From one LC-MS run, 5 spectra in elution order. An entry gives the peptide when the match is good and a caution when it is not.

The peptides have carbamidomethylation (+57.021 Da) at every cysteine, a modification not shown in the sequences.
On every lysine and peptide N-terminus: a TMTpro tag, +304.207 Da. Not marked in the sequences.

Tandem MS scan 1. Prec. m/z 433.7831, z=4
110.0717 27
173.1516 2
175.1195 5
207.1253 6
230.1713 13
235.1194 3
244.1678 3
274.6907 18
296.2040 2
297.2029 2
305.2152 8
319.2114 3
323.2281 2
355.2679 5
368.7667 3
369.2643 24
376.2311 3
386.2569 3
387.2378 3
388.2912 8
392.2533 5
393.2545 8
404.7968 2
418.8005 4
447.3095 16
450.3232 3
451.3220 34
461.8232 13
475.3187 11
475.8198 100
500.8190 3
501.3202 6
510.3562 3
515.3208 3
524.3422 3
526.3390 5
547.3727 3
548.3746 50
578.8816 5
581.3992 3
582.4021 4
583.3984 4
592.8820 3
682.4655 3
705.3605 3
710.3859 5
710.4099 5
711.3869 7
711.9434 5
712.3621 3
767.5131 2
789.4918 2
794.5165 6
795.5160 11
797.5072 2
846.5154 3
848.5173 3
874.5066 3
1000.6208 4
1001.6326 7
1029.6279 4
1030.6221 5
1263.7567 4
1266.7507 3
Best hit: KVGGPHPK
Estimated confidence: 0.99
Other possibilities: none
Precursor neutral mass: 1731.103 Da
Order taken from the database: none
Interpreted peaks:
m/z 110.0717: immonium H
m/z 207.1253: internal PH-CO
m/z 235.1194: internal PH
m/z 274.6907: y2 2+
m/z 305.2152: cleaved tag
m/z 369.2643: b1 2+
m/z 418.8005: b2 2+
m/z 447.3095: b3 2+
m/z 451.3220: y1
m/z 475.8198: b4 2+
m/z 524.3422: b5 2+
m/z 548.3746: y2
m/z 592.8820: b6 2+

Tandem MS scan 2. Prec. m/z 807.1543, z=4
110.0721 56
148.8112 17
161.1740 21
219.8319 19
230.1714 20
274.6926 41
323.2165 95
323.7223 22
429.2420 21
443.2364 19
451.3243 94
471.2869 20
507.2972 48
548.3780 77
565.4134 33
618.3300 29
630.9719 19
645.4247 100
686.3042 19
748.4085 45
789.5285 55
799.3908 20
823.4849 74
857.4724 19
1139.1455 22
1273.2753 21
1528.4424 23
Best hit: RVTRFCSTSEDEM(ox)SMENISPPK
Estimated confidence: 0.35
Other possibilities: RVTRFCSTSEDEMSM(ox)ENISPPK, 0.25
The site of the modification is ambiguous.
Precursor neutral mass: 3224.588 Da
Interpreted peaks for the leading candidate:
m/z 274.6926: y2 2+
m/z 323.2165: y3 2+
m/z 451.3243: y1
m/z 548.3780: y2

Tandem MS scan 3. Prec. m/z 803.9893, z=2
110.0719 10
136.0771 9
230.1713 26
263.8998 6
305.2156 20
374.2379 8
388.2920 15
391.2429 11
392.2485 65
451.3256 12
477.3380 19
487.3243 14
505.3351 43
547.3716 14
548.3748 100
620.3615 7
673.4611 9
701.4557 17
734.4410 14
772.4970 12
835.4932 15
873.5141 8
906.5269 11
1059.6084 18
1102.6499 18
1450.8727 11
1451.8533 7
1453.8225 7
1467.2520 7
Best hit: SLPVATGEPK
Estimated confidence: 0.99
Other possibilities: none
Precursor neutral mass: 1605.964 Da
Order taken from the database: P3-V4, G7-E8
Interpreted peaks:
m/z 305.2156: cleaved tag
m/z 392.2485: b1
m/z 451.3256: y1
m/z 477.3380: a2
m/z 487.3243: b2-H2O
m/z 505.3351: b2
m/z 548.3748: y2
m/z 673.4611: a4
m/z 701.4557: b4
m/z 734.4410: y4
m/z 772.4970: b5
m/z 835.4932: y5
m/z 906.5269: y6
m/z 1059.6084: b8
m/z 1102.6499: y8

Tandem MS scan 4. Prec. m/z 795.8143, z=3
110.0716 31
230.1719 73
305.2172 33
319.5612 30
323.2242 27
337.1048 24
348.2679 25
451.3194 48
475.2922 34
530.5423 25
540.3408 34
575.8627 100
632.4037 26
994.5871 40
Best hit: EKVNALQAELTEK
Estimated confidence: 0.90
Other possibilities: none
Precursor neutral mass: 2384.421 Da
Order taken from the database: E1-N4, A8-E12
Interpreted peaks:
m/z 305.2172: cleaved tag
m/z 451.3194: y1
m/z 540.3408: b4 2+
m/z 575.8627: b5 2+
m/z 632.4037: b6 2+
m/z 994.5871: y6

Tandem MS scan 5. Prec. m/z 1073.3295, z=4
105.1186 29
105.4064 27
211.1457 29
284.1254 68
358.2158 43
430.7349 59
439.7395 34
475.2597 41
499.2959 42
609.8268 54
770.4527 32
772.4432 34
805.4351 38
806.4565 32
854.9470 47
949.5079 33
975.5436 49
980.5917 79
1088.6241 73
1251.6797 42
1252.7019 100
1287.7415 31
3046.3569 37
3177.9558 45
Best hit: SWQTAASTVSASNLIYPIFVTDVPDDVQPIASLPGVAR
Estimated confidence: 0.60
Other possibilities: none
Precursor neutral mass: 4289.289 Da
Interpreted peaks:
m/z 499.2959: y5
m/z 770.4527: y8
m/z 949.5079: b6
m/z 980.5917: y10

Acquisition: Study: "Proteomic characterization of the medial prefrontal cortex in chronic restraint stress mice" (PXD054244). Sample source (organism): Mus musculus. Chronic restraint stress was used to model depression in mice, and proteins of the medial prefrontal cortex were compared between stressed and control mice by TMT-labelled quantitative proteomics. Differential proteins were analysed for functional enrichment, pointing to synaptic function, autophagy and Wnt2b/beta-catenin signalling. Sample conditions: material: medial prefrontal cortex. Proteolysis was carried out with trypsin. The instrument in this experiment was Orbitrap Fusion Lumos.